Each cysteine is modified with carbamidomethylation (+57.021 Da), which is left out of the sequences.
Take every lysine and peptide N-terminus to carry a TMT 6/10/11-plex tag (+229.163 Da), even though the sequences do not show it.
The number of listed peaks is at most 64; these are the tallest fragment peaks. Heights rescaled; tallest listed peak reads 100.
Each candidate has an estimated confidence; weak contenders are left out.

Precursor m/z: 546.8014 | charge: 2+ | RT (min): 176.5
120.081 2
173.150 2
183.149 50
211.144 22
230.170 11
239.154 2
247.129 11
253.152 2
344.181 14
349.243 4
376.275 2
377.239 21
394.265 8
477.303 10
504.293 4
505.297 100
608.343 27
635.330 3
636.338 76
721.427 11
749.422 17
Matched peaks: 120.081 [F immonium]; 183.149 [int IP-CO]; 211.144 [int IP]; 230.170 [cleaved tag]; 247.129 [y2]; 344.181 [y3]; 349.243 [a1]; 377.239 [b1]; 477.303 [a2]; 505.297 [b2]; 608.343 [a3]; 636.338 [b3]; 721.427 [a4]; 749.422 [b4]
Candidate peptides:
- FQMIPLD - very high, 98%
Modifications: only the fixed ones; Elemental formula: C48[13C]4H82N9[15N]O13S; Mass error: -0.5 ppm; Intensity explained: 94%; Protein's organism: Homo sapiens; Specificity: one end was not made by the enzyme

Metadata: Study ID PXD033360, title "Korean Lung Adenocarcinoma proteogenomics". Taxonomy: Homo sapiens. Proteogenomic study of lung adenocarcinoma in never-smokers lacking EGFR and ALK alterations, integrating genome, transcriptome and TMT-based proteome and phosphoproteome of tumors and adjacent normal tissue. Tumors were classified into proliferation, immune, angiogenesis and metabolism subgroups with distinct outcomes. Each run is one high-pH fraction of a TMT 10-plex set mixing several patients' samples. Sample details: material: lung tissue; clinical group: never-smoker lung adenocarcinoma without EGFR or ALK alteration; extract: tryptic peptides, high-pH reversed-phase fraction, global proteome; fraction: 10. Peptides were generated by digestion with trypsin. Recorded with HCD fragmentation (instrument: Q Exactive).